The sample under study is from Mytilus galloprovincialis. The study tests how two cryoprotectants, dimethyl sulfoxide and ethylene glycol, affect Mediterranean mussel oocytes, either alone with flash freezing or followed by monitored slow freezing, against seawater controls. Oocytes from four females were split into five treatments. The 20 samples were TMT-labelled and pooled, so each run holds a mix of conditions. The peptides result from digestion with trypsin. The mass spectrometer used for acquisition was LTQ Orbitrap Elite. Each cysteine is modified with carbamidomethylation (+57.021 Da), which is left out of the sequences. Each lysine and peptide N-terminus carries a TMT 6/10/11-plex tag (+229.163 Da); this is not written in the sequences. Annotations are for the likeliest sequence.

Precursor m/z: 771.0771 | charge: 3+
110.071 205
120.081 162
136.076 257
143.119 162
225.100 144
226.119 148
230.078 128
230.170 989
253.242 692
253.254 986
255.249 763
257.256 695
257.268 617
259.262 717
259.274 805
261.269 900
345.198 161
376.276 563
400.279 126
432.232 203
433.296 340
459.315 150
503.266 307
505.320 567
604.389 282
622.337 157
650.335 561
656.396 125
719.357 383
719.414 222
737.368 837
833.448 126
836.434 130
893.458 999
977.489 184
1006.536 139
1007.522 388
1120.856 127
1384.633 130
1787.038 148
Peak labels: 120.081: imm(F), 230.170: whole tag, 345.198: b1, 376.276: y1, 432.232: b2, 503.266: b3, 505.320: y2, 604.389: y3, 622.337: a4, 650.335: b4, 719.357: b5-H2O, 719.414: y4, 737.368: b5, 836.434: b6, 893.458: b7, 1006.536: b8, 1007.522: y7
Ranked matches: {"DSAFSVGLQGISSNDVEK": "secure"}
Monoisotopic mass: 2310.2109 Da | Explained intensity: 45% | Bonds covered: 13 of 17 | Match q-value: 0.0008 | Species: Mytilus galloprovincialis | Order not fixed by the main ion series: Q9-I11, S12-N14